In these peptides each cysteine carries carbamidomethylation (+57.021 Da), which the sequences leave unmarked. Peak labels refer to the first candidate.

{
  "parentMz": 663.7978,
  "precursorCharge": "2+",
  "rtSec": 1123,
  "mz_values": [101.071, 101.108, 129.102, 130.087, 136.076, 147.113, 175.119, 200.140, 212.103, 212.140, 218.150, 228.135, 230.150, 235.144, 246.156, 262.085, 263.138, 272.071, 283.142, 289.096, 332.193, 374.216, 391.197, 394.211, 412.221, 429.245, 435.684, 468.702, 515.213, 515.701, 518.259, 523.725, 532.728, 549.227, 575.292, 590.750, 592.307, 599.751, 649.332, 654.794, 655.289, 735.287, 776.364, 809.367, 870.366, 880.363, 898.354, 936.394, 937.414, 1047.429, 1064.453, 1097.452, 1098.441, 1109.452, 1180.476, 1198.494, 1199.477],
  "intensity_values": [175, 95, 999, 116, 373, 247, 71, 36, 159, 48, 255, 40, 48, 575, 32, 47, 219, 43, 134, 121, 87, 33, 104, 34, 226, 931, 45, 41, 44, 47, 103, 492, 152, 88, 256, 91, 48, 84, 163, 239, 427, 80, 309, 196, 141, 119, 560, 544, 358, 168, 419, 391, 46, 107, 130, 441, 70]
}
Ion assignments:
y1 147.113
y2 218.150
y3 332.193
y4 429.245
y5 592.307
y6 649.332
y7 809.367
y9 937.414
y10 1097.452
y10(2+) 549.227
y11 1198.494
y11(2+) 599.751
b2 230.150
b7 735.287
b8 898.354
b10 1109.452
b11 1180.476
b11(2+) 590.750
y1-18 129.102
y1-17 130.087
y2-18 200.140
y4-17 412.221
b2-18 212.140
a1 101.108
precursor-18(2+) 654.794
precursor-17(2+) 655.289
PN internal 212.103
TC internal 262.085
PNA internal 283.142
CGA internal 289.096
imm(Y) 136.076
Call: KTCGACGYPNAK
Probability: 99%
PTMs: only the fixed ones; Formula: C54H87N17O18S2; Calculated mass: 1325.5856 Da; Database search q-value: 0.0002; Source protein: Ribosomal protein L37 (BN1205_092280, B9PNJ9); Precursor neutral mass: 1325.581 Da; Order taken from the database: G4-A5

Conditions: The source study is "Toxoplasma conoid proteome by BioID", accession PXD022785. Sample species: Toxoplasma gondii RH. Proteolytic enzyme: trypsin. Tandem mass spectra were obtained on Q Exactive.